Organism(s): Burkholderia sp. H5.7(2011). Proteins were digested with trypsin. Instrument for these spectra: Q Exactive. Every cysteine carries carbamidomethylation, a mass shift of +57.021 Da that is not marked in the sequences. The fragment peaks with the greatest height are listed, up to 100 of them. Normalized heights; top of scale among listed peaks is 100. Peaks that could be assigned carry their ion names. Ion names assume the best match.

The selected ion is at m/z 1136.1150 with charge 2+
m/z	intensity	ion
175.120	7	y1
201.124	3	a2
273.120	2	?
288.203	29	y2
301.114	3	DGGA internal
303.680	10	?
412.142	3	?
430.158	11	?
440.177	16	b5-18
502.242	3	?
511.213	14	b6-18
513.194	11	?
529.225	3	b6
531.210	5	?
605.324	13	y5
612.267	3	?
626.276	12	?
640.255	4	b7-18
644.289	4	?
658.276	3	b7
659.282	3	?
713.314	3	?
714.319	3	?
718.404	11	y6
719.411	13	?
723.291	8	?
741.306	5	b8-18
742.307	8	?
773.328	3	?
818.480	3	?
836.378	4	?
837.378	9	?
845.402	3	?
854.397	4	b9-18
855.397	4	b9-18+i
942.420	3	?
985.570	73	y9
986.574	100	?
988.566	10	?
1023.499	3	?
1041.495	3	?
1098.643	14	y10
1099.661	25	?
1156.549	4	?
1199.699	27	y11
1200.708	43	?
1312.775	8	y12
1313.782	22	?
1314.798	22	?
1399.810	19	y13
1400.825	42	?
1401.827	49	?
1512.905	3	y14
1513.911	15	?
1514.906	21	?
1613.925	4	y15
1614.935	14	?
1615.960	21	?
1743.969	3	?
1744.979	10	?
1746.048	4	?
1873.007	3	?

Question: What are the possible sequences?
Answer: {"EVDGGAETLSLTLPAVITTDLR": "99%"}

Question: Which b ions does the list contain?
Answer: b6 and b7.

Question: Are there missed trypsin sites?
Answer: It has none.

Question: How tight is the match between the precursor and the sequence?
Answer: The mass error is +6.6 ppm, as the calculated m/z is 1136.1076.